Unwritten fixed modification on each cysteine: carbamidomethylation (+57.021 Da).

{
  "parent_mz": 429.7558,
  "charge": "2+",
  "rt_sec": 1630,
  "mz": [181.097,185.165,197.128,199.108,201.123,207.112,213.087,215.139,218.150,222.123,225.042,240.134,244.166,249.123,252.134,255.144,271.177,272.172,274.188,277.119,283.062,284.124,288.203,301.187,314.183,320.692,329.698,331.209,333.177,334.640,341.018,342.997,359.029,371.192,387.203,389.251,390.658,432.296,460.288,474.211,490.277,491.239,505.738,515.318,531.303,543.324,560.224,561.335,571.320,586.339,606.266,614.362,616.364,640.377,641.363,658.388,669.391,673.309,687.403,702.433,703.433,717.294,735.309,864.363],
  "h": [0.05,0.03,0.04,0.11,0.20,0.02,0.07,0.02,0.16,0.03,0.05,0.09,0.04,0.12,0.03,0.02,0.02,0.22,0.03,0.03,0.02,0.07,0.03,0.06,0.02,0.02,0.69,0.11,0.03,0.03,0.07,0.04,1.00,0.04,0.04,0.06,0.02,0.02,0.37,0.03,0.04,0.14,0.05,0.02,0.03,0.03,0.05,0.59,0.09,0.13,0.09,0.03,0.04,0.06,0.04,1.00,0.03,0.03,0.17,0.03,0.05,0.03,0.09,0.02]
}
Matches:
* TVPTATLR, probability 99%
Formula: C37H67N11O12
Calculated monoisotopic mass: 857.4971 Da
Error: -0.0 ppm
Matched intensity: 48%
Bond coverage: 5 of 7
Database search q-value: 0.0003
Observed mass: 857.497 Da
Stretches of unproven order: T1-V2, L7-R8
Annotated peaks: 288.20 (y2), 389.25 (y3), 460.29 (y4), 561.34 (y5), 658.39 (y6), 329.70 (y6^2), 201.12 (b2), 271.18 (y2-NH3), 543.32 (y5-H2O), 640.38 (y6-H2O), 641.36 (y6-NH3), 320.69 (y6-H2O^2), 181.10 (int(PT-H2O)), 197.13 (int(VP)), 199.11 (int(PT)), 215.14 (int(TL)), 371.19 (int(PTAT))
Likely co-fragmented peptide: FEKFEDCGVR, 3+, precursor 429.53. Ions: 274.19 (y2), 277.12 (b2), 331.21 (y3), 491.24 (y4), 606.27 (y5), 735.31 (y6)

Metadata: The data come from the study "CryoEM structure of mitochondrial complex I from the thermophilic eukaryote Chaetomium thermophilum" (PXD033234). The sample comes from Thermochaetoides thermophila. Mitochondrial complex I was purified from the thermophilic fungus Chaetomium thermophilum for a cryo-EM structure study. A single proteomic run checks the protein composition of the purified complex. Conditions of this sample: material: purified mitochondrial complex I. Protease: trypsin. Fragmentation was carried out by HCD, with Orbitrap Fusion Lumos as the instrument.